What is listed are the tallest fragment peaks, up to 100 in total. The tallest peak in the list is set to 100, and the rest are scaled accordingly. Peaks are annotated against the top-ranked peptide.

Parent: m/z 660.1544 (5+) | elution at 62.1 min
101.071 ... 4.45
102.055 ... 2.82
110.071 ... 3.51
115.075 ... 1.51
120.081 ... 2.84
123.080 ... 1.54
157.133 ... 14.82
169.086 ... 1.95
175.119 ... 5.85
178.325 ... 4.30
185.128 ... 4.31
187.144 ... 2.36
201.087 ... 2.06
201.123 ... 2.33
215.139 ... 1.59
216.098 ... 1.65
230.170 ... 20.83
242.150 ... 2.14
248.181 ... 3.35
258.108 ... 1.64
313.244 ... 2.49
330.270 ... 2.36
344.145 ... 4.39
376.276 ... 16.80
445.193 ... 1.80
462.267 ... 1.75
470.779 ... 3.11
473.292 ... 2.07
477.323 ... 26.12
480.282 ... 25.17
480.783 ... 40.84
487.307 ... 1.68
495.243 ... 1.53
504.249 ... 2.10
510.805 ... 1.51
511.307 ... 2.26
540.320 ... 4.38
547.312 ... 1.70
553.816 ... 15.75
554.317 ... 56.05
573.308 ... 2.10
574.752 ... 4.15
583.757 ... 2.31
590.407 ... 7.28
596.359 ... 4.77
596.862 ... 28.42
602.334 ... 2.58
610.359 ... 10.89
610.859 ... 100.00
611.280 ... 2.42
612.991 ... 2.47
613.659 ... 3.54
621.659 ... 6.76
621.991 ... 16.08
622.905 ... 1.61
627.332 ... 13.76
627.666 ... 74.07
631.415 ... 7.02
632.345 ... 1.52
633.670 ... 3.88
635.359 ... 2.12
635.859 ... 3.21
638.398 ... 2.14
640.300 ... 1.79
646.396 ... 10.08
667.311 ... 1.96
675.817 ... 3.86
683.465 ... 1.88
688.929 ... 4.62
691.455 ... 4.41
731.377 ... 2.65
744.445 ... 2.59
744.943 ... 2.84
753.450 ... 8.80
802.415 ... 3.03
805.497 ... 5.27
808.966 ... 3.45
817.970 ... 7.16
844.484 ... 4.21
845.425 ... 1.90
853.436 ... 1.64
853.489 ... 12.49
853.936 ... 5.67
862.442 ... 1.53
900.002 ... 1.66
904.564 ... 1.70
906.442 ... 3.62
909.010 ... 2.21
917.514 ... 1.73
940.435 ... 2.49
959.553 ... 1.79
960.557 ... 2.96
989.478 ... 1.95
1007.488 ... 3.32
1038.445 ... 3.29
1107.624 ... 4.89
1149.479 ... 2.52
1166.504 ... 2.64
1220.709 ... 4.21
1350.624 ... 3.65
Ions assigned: {"immonium Q": 101.071, "immonium E": 102.055, "immonium H": 110.071, "a2": 157.133, "b2": 185.128, "cleaved tag": 230.170, "int(LDD)": 344.145, "y1": 376.276, "int(TLDD)": 445.193, "y2": 477.323, "b9-H2O++": 495.243, "b9++": 504.249, "y3": 590.407, "int(EDK(tmt))": 602.334, "y7-NH3++": 622.905, "y7++": 631.415, "b12++": 675.817, "y8++": 688.929, "y4": 691.455, "int(EEDK(tmt))": 731.377, "y9-H2O++": 744.445, "y9-NH3++": 744.943, "y9++": 753.450, "y5": 805.497, "y10-H2O++": 808.966, "y10++": 817.970, "y11-H2O++": 844.484, "y11++": 853.489, "y6": 904.564, "b8": 906.442, "y12-NH3++": 909.010, "y12++": 917.514, "b9-H2O": 989.478, "b9": 1007.488, "b12": 1350.624}
Match: ALQEAHQQTLDDLQAEEDK(tmt)VNTLTK(tmt)
Confidence: high, 99%
Mods: a TMT 6/10/11-plex tag on K19 and a TMT 6/10/11-plex tag on K25
Chemical formula: C135[13C]8H236N36[15N]2O50
Mass error: +1.7 ppm
Cleavages seen: 16 of 24
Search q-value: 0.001
Measured neutral mass: 3295.736 Da
Order not shown by the fragments: A1-L2, Q3-Q8, L10-D12

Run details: Material from Mus musculus was analysed. Experimental condition: strain: C57BL/6J; material: quadriceps muscle; extract: TiO2 phosphopeptide enrichment (acetyl-lysine flow-through); sex: male; mixed groups: young, aged, aged + Corylin, pooled reference. Proteins were cut into peptides with trypsin. Instrument for these spectra: Orbitrap Fusion Lumos.